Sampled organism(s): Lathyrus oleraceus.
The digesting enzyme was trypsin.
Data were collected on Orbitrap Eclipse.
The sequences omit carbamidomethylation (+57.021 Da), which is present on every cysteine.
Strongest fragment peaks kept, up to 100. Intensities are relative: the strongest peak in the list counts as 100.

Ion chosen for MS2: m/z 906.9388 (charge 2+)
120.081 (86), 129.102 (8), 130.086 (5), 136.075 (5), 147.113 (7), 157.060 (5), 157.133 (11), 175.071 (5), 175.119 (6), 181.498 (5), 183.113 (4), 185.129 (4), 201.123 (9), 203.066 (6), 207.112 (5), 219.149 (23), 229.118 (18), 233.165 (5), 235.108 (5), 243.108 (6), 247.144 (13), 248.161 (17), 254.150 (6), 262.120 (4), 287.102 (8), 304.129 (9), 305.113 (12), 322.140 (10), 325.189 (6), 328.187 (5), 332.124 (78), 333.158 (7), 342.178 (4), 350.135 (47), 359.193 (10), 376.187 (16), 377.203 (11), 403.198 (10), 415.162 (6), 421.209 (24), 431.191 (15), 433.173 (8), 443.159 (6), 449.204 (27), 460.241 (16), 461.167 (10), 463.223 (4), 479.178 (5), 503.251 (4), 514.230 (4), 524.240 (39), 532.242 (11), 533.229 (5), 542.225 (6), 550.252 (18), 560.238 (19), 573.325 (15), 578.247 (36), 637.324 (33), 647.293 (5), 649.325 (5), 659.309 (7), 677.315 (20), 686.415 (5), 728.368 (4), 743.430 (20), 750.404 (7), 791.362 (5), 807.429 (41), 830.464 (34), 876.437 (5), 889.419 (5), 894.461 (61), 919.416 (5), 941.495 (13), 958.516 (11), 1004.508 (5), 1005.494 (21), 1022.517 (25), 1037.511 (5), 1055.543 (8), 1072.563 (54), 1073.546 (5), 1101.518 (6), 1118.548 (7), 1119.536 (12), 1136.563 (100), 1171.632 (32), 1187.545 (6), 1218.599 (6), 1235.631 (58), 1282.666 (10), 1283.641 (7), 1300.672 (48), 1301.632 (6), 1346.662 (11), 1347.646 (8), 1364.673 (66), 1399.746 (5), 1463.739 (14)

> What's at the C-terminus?
Residue: lysine (K).

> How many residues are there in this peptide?
16 residues long.

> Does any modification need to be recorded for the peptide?
Yes. To be listed: deamidation on N1 and oxidation on M13.

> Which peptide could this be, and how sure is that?
N[+0.9840]SFVEVNQSGLLM[+15.9949]ETK
Reliability: firm

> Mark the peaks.
147.113: y1 +K; 248.161: y2 +T; 377.203: y3 +E; 524.240: y4 +M[+15.9949]; 637.324: y5 +L; 750.404: y6 +L; 807.429: y7 +G; 894.461: y8 +S; 1022.517: y9 +Q; 1136.563: y10 +N; 1235.631: y11 +V; 1364.673: y12 +E; 1463.739: y13 +V; 203.066: b2 +N[+0.9840]S; 350.135: b3 +F; 449.204: b4 +V; 578.247: b5 +E; 677.315: b6 +V; 791.362: b7 +N; 919.416: b8 +Q; 129.102: y1-H2O; 130.086: y1-NH3; 359.193: y3-H2O; 460.241: y4-CH4SO; 573.325: y5-CH4SO; 743.430: y7-CH4SO; 830.464: y8-CH4SO; 958.516: y9-CH4SO; 1004.508: y9-H2O; 1005.494: y9-NH3; 503.251: y9-NH3++; 1072.563: y10-CH4SO; 1118.548: y10-H2O; 1119.536: y10-NH3; 1171.632: y11-CH4SO; 1218.599: y11-NH3; 1300.672: y12-CH4SO; 1346.662: y12-H2O; 1347.646: y12-NH3; 1399.746: y13-CH4SO; 332.124: b3-H2O; 431.191: b4-H2O; 560.238: b5-H2O; 659.309: b6-H2O; 175.071: a2; 322.140: a3; 421.209: a4; 550.252: a5; 201.123: int VE-CO; 207.112: int SF-CO; 219.149: int FV-CO; 229.118: int VE; 235.108: int SF; 243.108: int NQ; 247.144: int FV; 328.187: int VEV; 342.178: int VNQ; 376.187: int FVE; 120.081: immonium F

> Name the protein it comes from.
Protein TRIGALACTOSYLDIACYLGLYCEROL 2 (KIW84_020685, A0A9D5B2Y1, Pisum sativum), residues 184 to 199.

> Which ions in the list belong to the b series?
b2, b3, b4, b5, b6, b7 and b8.

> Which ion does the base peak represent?
m/z 1136.563 is due to y10, that is, the last 10 residues (NQSGLLMETK), charge 1+.

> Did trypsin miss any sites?
None were missed.